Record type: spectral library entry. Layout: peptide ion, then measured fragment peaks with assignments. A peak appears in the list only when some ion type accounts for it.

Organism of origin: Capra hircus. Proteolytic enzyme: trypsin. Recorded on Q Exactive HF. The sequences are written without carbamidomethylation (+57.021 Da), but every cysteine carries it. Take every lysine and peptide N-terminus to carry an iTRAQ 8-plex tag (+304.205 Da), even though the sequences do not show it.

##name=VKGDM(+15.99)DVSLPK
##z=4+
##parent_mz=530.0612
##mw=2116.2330
* peak 274.687 90 y2^2
* peak 305.209 42 intact tag
* peak 320.091 5 GDM(+15.99) internal
* peak 376.287 5 a1
* peak 404.276 40 b1
* peak 418.790 35 b2^2
* peak 447.301 10 b3^2
* peak 451.315 72 y1
* peak 504.816 55 b4^2
* peak 548.370 100 y2
* peak 578.335 8 b5^2
* peak 635.847 62 b6^2
* peak 685.385 11 b7^2
* peak 719.891 20 b8-H2O^2
* peak 728.897 9 b8^2
//
Reliability: 0.99

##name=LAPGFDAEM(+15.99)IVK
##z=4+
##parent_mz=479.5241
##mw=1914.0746
* peak 102.055 14 immonium E
* peak 305.208 25 intact tag
* peak 390.296 11 a1
* peak 418.292 100 b1
* peak 451.314 73 y1
* peak 461.332 7 a2
* peak 489.329 60 b2
* peak 550.382 33 y2
* peak 617.256 17 PGFDAE internal
* peak 643.404 6 b4
* peak 905.496 8 b6
* peak 976.534 4 b7
//
Reliability: 0.99

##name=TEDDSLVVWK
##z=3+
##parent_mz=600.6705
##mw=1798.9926
* peak 102.055 21 immonium E
* peak 159.091 62 immonium W
* peak 171.149 11 VV-CO internal
* peak 199.145 6 VV internal
* peak 310.687 25 y2-NH3^2
* peak 319.202 8 y2^2
* peak 406.256 19 b1
* peak 451.315 96 y1
* peak 535.298 22 b2
* peak 637.392 69 y2
* peak 650.324 24 b3
* peak 736.467 29 y3
* peak 747.352 5 b4-H2O
* peak 765.355 59 b4
* peak 824.394 18 a5
* peak 834.375 72 b5-H2O
* peak 852.388 100 b5
* peak 937.474 26 a6
* peak 947.457 21 b6-H2O
* peak 965.472 58 b6
* peak 1064.541 18 b7
* peak 1145.609 11 b8-H2O
//
Reliability: 0.99

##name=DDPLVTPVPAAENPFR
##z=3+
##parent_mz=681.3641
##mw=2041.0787
* peak 102.055 4 immonium E
* peak 141.103 25 PA-CO internal
* peak 158.093 6 y1-NH3
* peak 169.097 13 PA internal
* peak 169.134 24 PV-CO internal
* peak 171.113 5 TP-CO internal
* peak 175.119 16 y1
* peak 197.128 6 PV internal
* peak 199.107 8 TP internal
* peak 201.088 4 AE internal
* peak 201.123 5 VT internal
* peak 240.134 9 PAA internal
* peak 305.209 13 intact tag
* peak 369.177 7 PAAE internal
* peak 402.215 11 y3-NH3
* peak 419.241 14 y3
* peak 420.233 22 b1
* peak 451.232 10 y8^2
* peak 516.260 6 y4-NH3
* peak 517.253 9 b2-H2O
* peak 533.282 17 y4
* peak 535.262 100 b2
* peak 632.316 28 b3
* peak 662.326 7 y5
* peak 717.405 13 a4
* peak 733.364 15 y6
* peak 745.398 55 b4
* peak 804.402 24 y7
* peak 844.463 12 b5
* peak 884.428 6 y8-NH3
* peak 901.454 72 y8
* peak 927.504 13 b6-H2O
* peak 945.515 9 b6
* peak 1000.511 5 y9
* peak 1097.579 23 y10
//
Reliability: 0.99

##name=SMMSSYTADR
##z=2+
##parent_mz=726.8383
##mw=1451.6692
* peak 104.053 11 immonium M
* peak 112.087 11 immonium R-NH3
* peak 136.076 20 immonium Y
* peak 158.093 16 y1-NH3
* peak 175.119 100 y1
* peak 187.072 3 AD internal
* peak 191.086 4 MS-CO internal
* peak 219.080 9 MS internal
* peak 223.108 3 SY-CO internal
* peak 251.103 3 SY internal
* peak 263.089 2 MM internal
* peak 265.118 3 YT internal
* peak 273.121 10 y2-NH3
* peak 290.147 5 y2
* peak 344.158 7 y3-NH3
* peak 350.120 4 MMS internal
* peak 361.183 7 y3
* peak 364.247 4 a1
* peak 392.241 21 b1
* peak 445.206 7 y4-NH3
* peak 462.228 8 y4
* peak 495.287 6 a2
* peak 505.271 4 b2-H2O
* peak 523.280 14 b2
* peak 608.269 4 y5-NH3
* peak 625.293 7 y5
* peak 626.323 4 a3
* peak 654.322 10 b3
* peak 694.324 3 y6-H2O
* peak 712.327 9 y6
* peak 717.836 4 precursor-H2O^2
* peak 723.346 5 b4-H2O
* peak 741.353 5 b4
* peak 781.356 2 y7-H2O
* peak 799.354 20 y7
* peak 810.372 11 b5-H2O
* peak 828.389 8 b5
* peak 912.399 2 y8-H2O
* peak 930.397 19 y8
* peak 963.452 4 a6
* peak 973.444 4 b6-H2O
* peak 991.441 4 b6
* peak 1061.439 20 y9
* peak 1278.582 3 b9
//
Reliability: 0.99